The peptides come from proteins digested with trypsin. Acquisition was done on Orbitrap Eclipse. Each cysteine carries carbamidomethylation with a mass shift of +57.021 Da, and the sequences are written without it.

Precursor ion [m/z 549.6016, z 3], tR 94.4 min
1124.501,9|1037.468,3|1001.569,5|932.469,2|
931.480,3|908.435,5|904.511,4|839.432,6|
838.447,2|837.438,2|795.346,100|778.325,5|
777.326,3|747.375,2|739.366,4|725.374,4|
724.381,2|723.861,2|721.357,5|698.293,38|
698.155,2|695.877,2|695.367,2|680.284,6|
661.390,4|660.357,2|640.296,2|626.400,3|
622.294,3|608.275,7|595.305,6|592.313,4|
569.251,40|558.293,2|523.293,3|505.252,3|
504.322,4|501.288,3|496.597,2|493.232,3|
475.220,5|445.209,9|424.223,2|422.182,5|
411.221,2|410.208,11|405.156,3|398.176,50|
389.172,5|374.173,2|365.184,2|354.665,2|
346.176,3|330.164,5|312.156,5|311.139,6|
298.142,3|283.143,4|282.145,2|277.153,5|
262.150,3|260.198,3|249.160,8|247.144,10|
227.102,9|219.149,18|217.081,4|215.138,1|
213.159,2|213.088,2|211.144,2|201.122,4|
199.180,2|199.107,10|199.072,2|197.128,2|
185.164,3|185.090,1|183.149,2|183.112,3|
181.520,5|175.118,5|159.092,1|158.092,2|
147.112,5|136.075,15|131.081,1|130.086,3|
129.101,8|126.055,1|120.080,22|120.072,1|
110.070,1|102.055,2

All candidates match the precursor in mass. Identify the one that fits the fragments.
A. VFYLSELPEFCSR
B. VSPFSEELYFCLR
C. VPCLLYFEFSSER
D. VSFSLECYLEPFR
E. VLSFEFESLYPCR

VFYLSELPEFCSR, listed as A. Matched b and y fragment ions: 14 for A, 2 for B, 2 for C, 1 for D and 3 for E.

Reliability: near certain
Peaks accounted for:
795.35  y6
398.18  y6++
569.25  y4
698.29  y5
120.08  immonium F
219.15  a2
136.08  immonium Y
410.21  b3
199.11  internal-PE-CO
247.14  b2
1124.50  y9
227.10  internal-PE
249.16  internal-YL-CO
311.14  internal-FY
680.28  y5-H2O
422.18  y3
908.44  y7
330.16  internal-LSE
175.12  y1
721.36  b6-H2O
312.16  internal-LSE-H2O
277.15  internal-YL
778.33  y6-NH3
389.17  y6-H2O++
283.14  internal-FY-CO
739.37  b6
217.08  internal-SE
201.12  internal-LS
592.31  b5-H2O
1037.47  y8
405.16  y3-NH3
183.11  internal-LS-H2O
523.29  b4
493.23  internal-YLSE
262.15  y2
211.14  internal-LP
183.15  internal-LP-CO
424.22  internal-FYL
158.09  y1-NH3
102.06  immonium E
374.17  internal-PEF
199.07  internal-SE-H2O